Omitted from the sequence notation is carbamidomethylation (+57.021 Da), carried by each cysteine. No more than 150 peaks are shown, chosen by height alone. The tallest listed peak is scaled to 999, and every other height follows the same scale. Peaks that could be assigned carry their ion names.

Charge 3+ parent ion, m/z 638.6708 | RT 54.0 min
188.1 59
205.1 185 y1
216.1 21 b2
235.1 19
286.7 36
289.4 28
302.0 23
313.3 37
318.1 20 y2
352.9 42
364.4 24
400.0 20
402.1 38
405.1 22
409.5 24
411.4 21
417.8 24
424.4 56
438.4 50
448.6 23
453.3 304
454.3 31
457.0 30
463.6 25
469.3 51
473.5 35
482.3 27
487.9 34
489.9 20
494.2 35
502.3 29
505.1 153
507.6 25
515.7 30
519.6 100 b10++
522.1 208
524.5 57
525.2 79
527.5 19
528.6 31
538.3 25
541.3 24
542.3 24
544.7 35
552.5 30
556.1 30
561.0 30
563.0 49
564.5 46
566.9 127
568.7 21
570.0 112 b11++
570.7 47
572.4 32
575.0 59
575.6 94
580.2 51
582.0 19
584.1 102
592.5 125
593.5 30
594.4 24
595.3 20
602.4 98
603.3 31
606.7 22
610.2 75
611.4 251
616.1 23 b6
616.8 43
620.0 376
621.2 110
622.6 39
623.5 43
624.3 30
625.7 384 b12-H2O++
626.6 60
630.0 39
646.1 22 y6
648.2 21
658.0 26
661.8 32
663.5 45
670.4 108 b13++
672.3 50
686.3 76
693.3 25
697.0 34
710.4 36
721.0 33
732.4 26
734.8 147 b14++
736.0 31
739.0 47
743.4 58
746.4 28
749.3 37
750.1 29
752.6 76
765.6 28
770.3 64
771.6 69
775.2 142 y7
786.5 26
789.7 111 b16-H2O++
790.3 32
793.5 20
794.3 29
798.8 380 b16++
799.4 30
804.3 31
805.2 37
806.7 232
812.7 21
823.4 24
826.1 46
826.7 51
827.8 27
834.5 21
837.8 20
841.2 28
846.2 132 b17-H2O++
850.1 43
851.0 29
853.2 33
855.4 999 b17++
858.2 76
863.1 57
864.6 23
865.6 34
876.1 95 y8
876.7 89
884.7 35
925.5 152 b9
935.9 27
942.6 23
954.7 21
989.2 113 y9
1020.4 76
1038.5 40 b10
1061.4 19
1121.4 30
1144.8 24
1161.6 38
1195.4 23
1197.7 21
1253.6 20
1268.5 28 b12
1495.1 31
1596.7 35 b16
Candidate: NTAIDTPIVITEAEAGLW
Chance of being right: 90%
PTMs: none
Share of listed intensity explained: 35%
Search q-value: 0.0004
Species: Anaerotignum neopropionicum
Measured neutral mass: 1912.991 Da

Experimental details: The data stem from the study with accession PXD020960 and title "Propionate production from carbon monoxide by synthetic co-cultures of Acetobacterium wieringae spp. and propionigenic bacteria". The study's record names Acetobacterium wieringae and Anaerotignum neopropionicum DSM 3847. Digestion was done with trypsin. Note that the data were acquired on LTQ Orbitrap with CID fragmentation. Fragment masses are of low resolution, good to about 0.5 m/z.